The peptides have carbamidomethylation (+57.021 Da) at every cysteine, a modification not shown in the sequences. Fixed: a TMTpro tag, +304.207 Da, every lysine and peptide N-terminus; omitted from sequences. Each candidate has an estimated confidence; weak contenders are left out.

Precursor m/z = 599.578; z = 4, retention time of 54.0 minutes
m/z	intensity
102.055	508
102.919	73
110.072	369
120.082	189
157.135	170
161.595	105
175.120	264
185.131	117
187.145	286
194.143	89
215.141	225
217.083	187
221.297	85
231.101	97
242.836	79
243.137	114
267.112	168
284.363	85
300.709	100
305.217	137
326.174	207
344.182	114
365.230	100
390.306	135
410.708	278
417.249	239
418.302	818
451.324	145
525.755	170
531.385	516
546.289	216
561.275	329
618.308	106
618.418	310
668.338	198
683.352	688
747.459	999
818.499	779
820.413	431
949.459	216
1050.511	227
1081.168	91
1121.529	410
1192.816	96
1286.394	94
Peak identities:
immonium E 102.055
immonium H 110.072
int. AL-CO 157.135
y(1) 175.120
int. AL 185.131
int. TL-CO 187.145
int. TL 215.141
int. SE 217.083
int. ET 231.101
int. LE 243.137
int. EH 267.112
tag ion 305.217
int. LET-H2O 326.174
int. LET 344.182
a(1) 390.306
y(6)++ 410.708
y(3) 417.249
b(1) 418.302
y(8)++ 525.755
b(2) 531.385
y(4) 546.289
y(9)++ 561.275
b(3) 618.418
y(11)++ 668.338
y(5) 683.352
b(4) 747.459
b(5) 818.499
y(6) 820.413
y(7) 949.459
y(8) 1050.511
y(9) 1121.529
Best match: ILSEALETLATEHHELER
Confidence: 99%
Could also be: -
Matched intensity: 87% | Bond coverage: 14 of 17 | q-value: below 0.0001 | Organism: Mus musculus | Measured neutral mass: 2394.283 Da

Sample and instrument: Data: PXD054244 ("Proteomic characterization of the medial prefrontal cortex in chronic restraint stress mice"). Sample organism: Mus musculus. The sample: material: medial prefrontal cortex. Enzyme: trypsin. The instrument in this experiment was Orbitrap Fusion Lumos.